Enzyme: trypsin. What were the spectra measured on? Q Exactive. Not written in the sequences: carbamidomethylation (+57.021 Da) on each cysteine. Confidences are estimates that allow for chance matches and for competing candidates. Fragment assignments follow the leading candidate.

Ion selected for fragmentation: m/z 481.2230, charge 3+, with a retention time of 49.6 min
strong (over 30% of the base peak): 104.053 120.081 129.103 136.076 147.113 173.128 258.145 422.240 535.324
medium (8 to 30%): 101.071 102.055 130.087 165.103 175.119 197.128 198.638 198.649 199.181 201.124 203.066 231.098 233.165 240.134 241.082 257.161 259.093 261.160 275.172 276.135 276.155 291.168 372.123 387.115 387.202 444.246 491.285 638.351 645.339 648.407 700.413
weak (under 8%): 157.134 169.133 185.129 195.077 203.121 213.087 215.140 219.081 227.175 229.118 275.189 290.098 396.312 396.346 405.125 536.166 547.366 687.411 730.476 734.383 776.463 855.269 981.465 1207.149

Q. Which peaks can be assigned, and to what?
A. y(1) +K 147.113; y(2) +Q 275.172; y(3) +F 422.240; y(4) +I 535.324; y(5) +I 648.407; b(2) +EE 259.093; y(1)-H2O 129.103; y(1)-NH3 130.087; y(2)-H2O 257.161; y(2)-NH3 258.145; b(2)-H2O 241.082; b(3)-H2O 372.123; a(1) 102.055; a(2) 231.098; internal-II-CO 199.181; internal-DI-CO 201.124; internal-SD 203.066; internal-MS 219.081; internal-II 227.175; internal-DI 229.118; internal-IF-CO 233.165; internal-IF 261.160; internal-FQ 276.135; internal-SDS 290.098; internal-SDSD 405.125; imm Q 101.071; imm M 104.053; imm F 120.081

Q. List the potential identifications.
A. EEMSDSDIIFQK (99%)

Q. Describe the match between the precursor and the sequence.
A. Against the calculated m/z of 481.2220, the error is +2.0 ppm.

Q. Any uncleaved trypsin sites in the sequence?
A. Missed sites: 0.